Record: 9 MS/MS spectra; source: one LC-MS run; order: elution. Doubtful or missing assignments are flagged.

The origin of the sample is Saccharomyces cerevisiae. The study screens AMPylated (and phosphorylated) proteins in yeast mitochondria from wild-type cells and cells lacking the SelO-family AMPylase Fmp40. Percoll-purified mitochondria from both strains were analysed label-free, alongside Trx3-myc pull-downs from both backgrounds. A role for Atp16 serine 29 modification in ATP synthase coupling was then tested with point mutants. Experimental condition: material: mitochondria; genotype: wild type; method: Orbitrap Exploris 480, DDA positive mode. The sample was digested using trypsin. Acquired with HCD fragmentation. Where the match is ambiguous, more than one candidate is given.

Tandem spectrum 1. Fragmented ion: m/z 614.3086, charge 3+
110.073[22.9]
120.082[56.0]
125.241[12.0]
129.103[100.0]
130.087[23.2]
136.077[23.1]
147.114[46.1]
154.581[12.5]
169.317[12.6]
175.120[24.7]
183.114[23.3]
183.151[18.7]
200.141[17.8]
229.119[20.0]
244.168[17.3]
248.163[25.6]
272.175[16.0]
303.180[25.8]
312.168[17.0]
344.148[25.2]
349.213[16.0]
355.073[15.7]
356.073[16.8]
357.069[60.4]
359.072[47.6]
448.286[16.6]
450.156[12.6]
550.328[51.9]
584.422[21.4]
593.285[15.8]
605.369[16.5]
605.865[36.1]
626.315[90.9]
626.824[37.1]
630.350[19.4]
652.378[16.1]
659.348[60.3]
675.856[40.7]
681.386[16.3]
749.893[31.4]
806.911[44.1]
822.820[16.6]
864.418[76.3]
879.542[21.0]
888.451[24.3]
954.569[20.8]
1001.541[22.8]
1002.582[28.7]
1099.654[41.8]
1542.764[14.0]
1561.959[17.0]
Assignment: IDDFVHRPSN(deam)NLEQR (fairly high, 95%)
Chemical formula: C78H121N25O27 | Calculated monoisotopic mass: 1839.8864 Da | Protein: Sorting assembly machinery 37 kDa subunit (SAM37, P50110)
Peak identities: y10++ = 626.315, y14++ = 864.418, y5 = 659.348, F immonium = 120.082, y13++ = 806.911, y11++ = 675.856, y2 = 303.180, b3 = 344.148, y1 = 175.120, H immonium = 110.073, b2 = 229.119

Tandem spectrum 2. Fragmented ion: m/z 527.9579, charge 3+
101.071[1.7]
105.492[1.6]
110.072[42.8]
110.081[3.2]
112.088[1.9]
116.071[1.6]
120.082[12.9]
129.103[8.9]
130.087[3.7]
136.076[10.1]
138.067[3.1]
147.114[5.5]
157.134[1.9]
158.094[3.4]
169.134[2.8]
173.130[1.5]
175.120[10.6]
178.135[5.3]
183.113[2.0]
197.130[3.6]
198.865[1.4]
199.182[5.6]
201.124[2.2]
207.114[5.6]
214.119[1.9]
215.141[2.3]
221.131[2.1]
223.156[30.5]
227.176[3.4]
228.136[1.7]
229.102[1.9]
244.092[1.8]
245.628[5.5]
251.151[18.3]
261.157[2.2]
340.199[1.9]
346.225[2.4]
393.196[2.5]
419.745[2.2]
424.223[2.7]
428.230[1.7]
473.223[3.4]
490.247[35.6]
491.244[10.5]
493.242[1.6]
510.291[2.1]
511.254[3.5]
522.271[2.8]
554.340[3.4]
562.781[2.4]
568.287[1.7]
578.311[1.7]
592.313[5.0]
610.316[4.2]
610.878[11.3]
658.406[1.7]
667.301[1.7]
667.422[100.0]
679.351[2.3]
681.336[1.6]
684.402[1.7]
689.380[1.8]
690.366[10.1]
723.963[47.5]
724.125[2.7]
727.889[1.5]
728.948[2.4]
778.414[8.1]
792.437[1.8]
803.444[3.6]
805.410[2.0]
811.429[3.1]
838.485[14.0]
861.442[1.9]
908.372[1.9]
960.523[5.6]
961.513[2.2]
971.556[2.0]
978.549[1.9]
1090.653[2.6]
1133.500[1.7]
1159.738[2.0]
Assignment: VPPTQSPALSIPMSR picked at isotope +1 (high, 99%)
Chemical formula: C69H117N19O21S | Calculated monoisotopic mass: 1579.8392 Da | Protein: Altered inheritance of mitochondria protein 19, mitochondrial (AIM19, P40502)
Peak identities: y4 = 490.247, y1 = 175.120, y6 = 690.366, b8 = 778.414, b10-H2O = 960.523, y4++ = 245.628, b6-H2O = 592.313, b6 = 610.316, b2 = 197.130, y7 = 803.444, y4-NH3 = 473.223, y1-NH3 = 158.094, a2 = 169.134, y3 = 393.196, b10-NH3 = 961.513, y9 = 971.556, b10 = 978.549, R-NH3 immonium = 112.088, Q immonium = 101.071

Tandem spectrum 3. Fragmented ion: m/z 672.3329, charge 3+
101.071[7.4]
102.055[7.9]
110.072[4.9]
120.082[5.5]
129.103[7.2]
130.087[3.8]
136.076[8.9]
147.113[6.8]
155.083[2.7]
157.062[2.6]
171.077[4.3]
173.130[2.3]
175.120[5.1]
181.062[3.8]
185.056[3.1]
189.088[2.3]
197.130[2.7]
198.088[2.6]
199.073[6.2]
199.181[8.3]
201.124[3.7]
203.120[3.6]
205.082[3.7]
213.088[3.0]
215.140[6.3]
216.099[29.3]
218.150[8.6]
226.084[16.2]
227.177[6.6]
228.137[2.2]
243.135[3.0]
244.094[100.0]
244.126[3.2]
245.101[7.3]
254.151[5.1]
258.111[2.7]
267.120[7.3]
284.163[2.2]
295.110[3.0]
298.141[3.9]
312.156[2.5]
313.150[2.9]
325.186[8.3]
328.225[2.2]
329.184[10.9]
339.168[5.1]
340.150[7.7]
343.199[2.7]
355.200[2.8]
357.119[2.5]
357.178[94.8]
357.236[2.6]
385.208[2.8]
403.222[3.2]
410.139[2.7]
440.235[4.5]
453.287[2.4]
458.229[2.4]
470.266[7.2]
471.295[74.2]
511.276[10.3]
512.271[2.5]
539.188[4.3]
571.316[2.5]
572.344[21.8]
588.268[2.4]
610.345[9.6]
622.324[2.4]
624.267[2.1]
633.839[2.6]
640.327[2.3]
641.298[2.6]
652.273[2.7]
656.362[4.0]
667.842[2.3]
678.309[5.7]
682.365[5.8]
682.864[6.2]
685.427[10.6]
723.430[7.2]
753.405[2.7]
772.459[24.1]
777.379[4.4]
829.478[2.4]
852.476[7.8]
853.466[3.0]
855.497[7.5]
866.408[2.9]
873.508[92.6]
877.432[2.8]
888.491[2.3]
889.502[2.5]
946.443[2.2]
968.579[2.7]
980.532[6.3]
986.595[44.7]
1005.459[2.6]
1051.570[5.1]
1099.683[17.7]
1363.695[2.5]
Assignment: M(ox)FDELPSQAQELVAQHR (fairly high, 90%)
Chemical formula: C86H135N25O29S | Calculated monoisotopic mass: 2013.9578 Da | Protein: Small ribosomal subunit protein mS35 (RSM24, Q03976) | Peptide ends: one end was not made by the enzyme
Peak identities: y4 = 511.276, y5 = 610.345, E immonium = 102.055, y7 = 852.476, Q immonium = 101.071, a2 = 267.120, y6 = 723.430, y8 = 980.532, y12++ isotope = 682.864, y12++ = 682.365, F immonium = 120.082, y1 = 175.120, y9 = 1051.570, H immonium = 110.072, y3 = 440.235, b4 = 539.188, b2 = 295.110, b5 = 652.273, b3 = 410.139, y11++ = 633.839, y12 = 1363.695, b5-CH4SO = 588.268

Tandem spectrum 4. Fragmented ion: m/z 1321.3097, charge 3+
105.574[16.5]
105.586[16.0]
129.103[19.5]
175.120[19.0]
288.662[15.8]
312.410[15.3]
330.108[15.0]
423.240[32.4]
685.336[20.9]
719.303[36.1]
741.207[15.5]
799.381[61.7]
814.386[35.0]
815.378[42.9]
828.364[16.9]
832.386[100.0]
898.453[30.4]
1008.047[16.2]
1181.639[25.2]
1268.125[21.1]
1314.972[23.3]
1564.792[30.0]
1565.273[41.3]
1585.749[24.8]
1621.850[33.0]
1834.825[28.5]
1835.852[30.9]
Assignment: ESMENKLPLSLADKEN(deam)NVIYSSEENNLVNFDTFR picked at isotope +1 (very low, 15%) / ESMENKLPLSLADKENN(deam)VIYSSEENNLVNFDTFR picked at isotope +1 (very low, 15%) / ESMENKLPLSLADKENNVIYSSEEN(deam)NLVNFDTFR picked at isotope +1 (very low, 10%) / ESMENKLPLSLADKENNVIYSSEENN(deam)LVNFDTFR picked at isotope +1 (very low, 10%)
Peak identities for the first candidate: b7 = 832.386, y6 = 799.381, b7-NH3 = 815.378, y27++ = 1565.273, b6 = 719.303, b7-H2O = 814.386, y3 = 423.240, y7 = 898.453, y15 = 1834.825, precursor-H2O+++ = 1314.972, y5 = 685.336, y1 = 175.120, b3-H2O = 330.108

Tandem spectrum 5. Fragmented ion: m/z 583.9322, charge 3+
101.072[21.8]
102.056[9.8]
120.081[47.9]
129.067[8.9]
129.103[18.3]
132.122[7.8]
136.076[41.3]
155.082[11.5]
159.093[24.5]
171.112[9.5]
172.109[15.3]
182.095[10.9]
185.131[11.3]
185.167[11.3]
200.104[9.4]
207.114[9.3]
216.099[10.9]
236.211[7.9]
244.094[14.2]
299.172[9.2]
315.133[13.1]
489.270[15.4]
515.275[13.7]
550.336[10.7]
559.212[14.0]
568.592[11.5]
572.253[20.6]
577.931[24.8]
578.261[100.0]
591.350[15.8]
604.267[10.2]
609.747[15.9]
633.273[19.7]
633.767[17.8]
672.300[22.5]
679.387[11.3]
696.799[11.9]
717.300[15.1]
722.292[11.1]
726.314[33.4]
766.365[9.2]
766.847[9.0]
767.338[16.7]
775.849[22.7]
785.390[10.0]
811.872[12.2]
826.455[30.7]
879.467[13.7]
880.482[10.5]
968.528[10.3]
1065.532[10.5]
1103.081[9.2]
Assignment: unassigned

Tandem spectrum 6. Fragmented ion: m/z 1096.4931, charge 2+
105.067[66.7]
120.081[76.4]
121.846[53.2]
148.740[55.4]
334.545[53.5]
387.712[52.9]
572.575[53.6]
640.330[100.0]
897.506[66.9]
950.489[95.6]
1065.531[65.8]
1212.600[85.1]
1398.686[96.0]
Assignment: SQDTM(ox)DVWFDSGSSWSVIK picked at isotope +1 (low, 60%)
Peak identities: y12 = 1398.686, y9 = 950.489, y11 = 1212.600, F immonium = 120.081, y10 = 1065.531

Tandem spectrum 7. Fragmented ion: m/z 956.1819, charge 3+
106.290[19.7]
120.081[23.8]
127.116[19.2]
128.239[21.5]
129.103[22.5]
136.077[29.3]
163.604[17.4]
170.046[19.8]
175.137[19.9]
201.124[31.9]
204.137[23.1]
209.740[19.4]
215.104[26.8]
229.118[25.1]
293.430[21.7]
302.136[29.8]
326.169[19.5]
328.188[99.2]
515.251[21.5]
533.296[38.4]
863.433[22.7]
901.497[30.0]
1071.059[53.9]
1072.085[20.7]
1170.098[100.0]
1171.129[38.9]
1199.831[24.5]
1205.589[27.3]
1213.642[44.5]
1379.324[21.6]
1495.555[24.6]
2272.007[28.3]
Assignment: VDLISPTPELDLNRLDLVNTN(deam)TVEGK (low, 55%) / VDLISPTPELDLN(deam)RLDLVNTNTVEGK (very low, 15%) / VDLISPTPELDLNRLDLVN(deam)TNTVEGK (very low, 15%)
These differ only in where the modification sits.
Protein: Large ribosomal subunit protein uL4m (YML6, P51998)
Peak identities for the first candidate: y21++ = 1170.098, b3 = 328.188, y19++ = 1071.059, y22++ = 1213.642, y5 = 533.296, b2 = 215.104, y2 = 204.137, y1-H2O = 129.103

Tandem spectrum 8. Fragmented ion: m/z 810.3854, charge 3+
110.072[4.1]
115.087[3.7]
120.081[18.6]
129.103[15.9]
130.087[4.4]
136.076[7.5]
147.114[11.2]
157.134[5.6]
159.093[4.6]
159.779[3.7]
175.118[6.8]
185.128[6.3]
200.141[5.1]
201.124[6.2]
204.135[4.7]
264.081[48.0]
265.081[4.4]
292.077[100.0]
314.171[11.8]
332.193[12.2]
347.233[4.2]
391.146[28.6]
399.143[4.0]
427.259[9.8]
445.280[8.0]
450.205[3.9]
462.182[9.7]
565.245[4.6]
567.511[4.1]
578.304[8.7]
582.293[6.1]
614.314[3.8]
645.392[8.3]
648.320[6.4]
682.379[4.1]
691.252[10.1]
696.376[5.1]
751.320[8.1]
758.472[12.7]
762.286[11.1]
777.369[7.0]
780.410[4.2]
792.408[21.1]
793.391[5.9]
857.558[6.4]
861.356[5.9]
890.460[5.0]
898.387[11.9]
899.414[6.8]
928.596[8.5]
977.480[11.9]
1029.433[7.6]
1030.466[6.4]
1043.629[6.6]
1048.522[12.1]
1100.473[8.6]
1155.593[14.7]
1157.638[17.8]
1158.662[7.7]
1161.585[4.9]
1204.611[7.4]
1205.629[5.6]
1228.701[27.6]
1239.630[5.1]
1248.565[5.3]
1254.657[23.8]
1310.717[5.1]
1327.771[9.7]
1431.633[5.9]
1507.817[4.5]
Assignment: IGNNQLNKNPSFAMFWDSMGR picked at isotope +2 (very low, 25%) / IGNN(deam)QLNKNPSFAMFWDSMGR picked at isotope +1 (very low, 15%) / IGN(deam)NQLNKNPSFAMFWDSMGR picked at isotope +1 (very low, 15%) / IGNNQLN(deam)KNPSFAMFWDSMGR picked at isotope +1 (very low, 10%)
A deamidated peptide is hard to tell from a heavier isotope of the unmodified one.
Peak identities for the first candidate: F immonium = 120.081, y7 = 898.387, y9 = 1100.473, y6 = 751.320, y8 = 1029.433, y1 = 175.118, b11-NH3++ = 582.293, y12 = 1431.633, W immonium = 159.093, y5 = 565.245, y4 = 450.205

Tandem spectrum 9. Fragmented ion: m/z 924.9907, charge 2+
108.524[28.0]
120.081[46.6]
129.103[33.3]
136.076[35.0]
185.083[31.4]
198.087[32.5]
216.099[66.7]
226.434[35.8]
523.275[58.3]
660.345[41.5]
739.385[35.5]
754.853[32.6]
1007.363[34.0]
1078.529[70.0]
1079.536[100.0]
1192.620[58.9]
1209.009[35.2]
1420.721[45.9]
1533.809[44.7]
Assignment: NTVLDLLSVMTHPHNR picked at isotope +2 (fairly high, 90%)
Chemical formula: C79H131N25O24S | Calculated monoisotopic mass: 1845.9520 Da | Protein: Small ribosomal subunit protein mS29 (RSM23, Q01163)
Peak identities: y9 isotope = 1079.536, y9 = 1078.529, b2 = 216.099, y4 = 523.275, y5 = 660.345, b2-H2O = 198.087